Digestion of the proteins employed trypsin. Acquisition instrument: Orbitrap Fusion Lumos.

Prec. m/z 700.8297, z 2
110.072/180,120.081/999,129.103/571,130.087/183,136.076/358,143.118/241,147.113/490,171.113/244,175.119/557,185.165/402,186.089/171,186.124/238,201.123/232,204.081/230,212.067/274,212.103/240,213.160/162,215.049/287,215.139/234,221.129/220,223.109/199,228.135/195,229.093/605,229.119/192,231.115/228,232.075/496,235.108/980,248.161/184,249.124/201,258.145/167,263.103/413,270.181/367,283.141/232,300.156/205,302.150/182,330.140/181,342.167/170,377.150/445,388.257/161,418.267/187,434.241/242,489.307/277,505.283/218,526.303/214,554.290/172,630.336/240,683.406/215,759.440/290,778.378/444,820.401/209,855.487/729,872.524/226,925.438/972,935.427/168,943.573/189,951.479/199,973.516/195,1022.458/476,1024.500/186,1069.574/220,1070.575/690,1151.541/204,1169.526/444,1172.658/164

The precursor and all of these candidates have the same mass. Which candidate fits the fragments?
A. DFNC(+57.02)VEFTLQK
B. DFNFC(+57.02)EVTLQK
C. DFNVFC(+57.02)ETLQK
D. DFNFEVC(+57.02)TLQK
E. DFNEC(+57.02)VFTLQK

DFNVFC(+57.02)ETLQK, labeled C. Matched b and y ions: 6 for A, 6 for B, 8 for C, 6 for D and 6 for E.

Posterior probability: 99%
Assigned peaks:
ion	m/z
Imm-F	120.081
y_1-H2O	129.103
y_1-NH3	130.087
y_1	147.113
a_2	235.108
y_2-NH3	258.145
b_2	263.103
b_3	377.150
y_3	388.257
y_4	489.307
y_6	778.378
y_7	925.438
y_8	1024.500